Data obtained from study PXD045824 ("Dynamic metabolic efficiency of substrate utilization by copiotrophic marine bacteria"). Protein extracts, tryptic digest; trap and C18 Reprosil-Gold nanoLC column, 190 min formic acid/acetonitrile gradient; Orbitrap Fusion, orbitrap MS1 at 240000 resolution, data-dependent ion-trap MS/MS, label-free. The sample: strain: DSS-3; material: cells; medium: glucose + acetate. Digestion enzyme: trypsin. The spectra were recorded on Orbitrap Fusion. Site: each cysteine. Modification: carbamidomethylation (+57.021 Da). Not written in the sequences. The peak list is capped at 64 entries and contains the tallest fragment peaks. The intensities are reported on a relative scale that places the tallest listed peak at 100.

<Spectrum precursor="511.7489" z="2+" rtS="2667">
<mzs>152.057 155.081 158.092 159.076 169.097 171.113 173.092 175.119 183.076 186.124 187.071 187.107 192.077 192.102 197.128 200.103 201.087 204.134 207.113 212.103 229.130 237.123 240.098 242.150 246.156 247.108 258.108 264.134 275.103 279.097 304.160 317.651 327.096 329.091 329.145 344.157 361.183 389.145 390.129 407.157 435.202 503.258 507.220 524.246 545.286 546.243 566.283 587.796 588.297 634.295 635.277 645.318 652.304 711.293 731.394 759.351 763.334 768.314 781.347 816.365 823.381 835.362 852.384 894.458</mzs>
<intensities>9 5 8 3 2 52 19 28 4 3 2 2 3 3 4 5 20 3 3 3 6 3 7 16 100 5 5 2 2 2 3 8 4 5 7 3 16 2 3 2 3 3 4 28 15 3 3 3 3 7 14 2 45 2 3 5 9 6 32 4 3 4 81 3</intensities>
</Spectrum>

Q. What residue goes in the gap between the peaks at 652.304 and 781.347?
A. Difference 129.043, in line with glutamate (E) (residue mass 129.043).

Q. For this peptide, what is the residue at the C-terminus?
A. The residue is arginine (R).

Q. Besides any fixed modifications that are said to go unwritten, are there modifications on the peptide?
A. No, none to report.

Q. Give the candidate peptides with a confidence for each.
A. GIAEQYDAR, almost certain, 99%

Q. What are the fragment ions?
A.
175.119	y1
246.156	y2
361.183	y3
524.246	y4
652.304	y5
781.347	y6
852.384	y7
171.113	b2
242.150	b3
158.092	y1-NH3
229.130	y2-NH3
344.157	y3-NH3
507.220	y4-NH3
634.295	y5-H2O
635.277	y5-NH3
317.651	y5-H2O^2+
763.334	y6-H2O
835.362	y7-NH3
159.076	int DA-CO
173.092	int AE-CO
183.076	int AE-H2O
187.071	int DA
201.087	int AE
240.098	int EQ-H2O
258.108	int EQ
279.097	int YD
329.145	int AEQ
407.157	int QYD

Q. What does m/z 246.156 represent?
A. The ion y2 gives the peak at m/z 246.156; it corresponds to the last 2 residues (AR), charge 1+.

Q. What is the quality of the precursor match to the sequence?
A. By calculation the m/z is 511.7487, which means an error of +0.4 ppm.